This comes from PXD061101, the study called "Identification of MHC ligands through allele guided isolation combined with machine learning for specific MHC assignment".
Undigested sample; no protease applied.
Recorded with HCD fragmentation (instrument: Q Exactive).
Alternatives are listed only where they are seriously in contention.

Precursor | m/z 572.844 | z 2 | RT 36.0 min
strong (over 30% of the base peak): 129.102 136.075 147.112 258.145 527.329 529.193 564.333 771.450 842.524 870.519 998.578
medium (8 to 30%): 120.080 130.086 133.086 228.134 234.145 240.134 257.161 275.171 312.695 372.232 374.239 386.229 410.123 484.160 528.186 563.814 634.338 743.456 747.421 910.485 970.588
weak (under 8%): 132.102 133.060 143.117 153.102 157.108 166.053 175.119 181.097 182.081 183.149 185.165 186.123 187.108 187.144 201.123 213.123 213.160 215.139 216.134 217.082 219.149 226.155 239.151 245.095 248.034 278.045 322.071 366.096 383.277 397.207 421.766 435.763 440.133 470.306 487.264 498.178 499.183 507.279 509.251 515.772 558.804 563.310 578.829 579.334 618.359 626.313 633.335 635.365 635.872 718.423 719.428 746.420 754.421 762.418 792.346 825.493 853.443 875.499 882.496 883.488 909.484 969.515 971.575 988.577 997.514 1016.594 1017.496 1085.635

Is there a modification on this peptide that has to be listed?
No.

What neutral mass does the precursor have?
With 1.00728 as the proton mass, (m/z − 1.00728) × 2 = 1143.673 Da.

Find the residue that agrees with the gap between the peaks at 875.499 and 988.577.
Spacing 113.078 -> leucine or isoleucine (L/I), residue mass 113.084.

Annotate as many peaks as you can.
imm(F) at 120.080, y1-H2O at 129.102, y1-NH3 at 130.086, y1 at 147.112, internal LS at 201.123, internal VQ at 228.134, y2-H2O at 257.161, y2-NH3 at 258.145, y2 at 275.171, b6 2+ at 312.695, y3 at 374.239, b3 at 383.277, b7 2+ at 386.229, b8 2+ at 435.763, b4 at 470.306, b5 at 527.329, precursor-NH3 2+ at 564.333, y5 at 618.359, a7 at 743.456, b7-NH3 at 754.421, y7 at 762.418, b7 at 771.450, a8 at 842.524, b8 at 870.519, y8 at 875.499, a9 at 970.588, y9 at 988.577, b9 at 998.578

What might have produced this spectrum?
RILSGPFVQK
P(correct): 0.99

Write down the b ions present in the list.
b3, b4, b5, b6, b7, b8 and b9.

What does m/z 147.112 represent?
What appears at m/z 147.112 is y1, namely the last residue (K), charge 1+.

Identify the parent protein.
Trifunctional purine biosynthetic protein adenosine-3 (GART, P22102), residues 897 to 906.

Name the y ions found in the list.
y1, y2, y3, y5, y7, y8 and y9.